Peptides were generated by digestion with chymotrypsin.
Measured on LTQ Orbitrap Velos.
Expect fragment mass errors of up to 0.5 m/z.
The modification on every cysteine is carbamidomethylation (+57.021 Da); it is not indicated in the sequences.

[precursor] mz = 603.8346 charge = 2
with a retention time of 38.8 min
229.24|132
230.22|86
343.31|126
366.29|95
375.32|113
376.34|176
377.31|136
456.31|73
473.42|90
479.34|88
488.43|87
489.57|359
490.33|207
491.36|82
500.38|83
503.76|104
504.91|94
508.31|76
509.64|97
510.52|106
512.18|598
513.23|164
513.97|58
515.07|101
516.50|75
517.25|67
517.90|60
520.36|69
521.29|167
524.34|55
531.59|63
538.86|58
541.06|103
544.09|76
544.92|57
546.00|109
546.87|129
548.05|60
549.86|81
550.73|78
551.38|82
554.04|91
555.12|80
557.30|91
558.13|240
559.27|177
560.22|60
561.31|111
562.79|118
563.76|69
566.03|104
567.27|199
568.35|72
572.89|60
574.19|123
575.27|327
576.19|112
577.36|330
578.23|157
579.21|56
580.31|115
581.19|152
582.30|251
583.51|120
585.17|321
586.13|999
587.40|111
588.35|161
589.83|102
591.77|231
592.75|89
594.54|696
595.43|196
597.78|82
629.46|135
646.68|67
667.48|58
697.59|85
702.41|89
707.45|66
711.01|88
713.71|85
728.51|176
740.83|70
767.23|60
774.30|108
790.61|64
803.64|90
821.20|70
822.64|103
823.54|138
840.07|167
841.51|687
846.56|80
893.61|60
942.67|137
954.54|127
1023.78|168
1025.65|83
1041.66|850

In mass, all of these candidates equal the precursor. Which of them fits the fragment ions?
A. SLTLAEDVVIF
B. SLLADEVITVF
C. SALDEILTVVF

B
b and y ions with a match: 2 for A, 12 for B and 5 for C.

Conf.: high, 99%
Peak labels:
1041.66 → b10
594.54 → p-H2O²⁺
841.51 → b8
728.51 → b7
823.54 → b8-H2O
942.67 → b9
629.46 → b6
822.64 → y7
366.29 → y3
479.34 → y4
500.38 → b5
707.45 → y6
893.61 → y8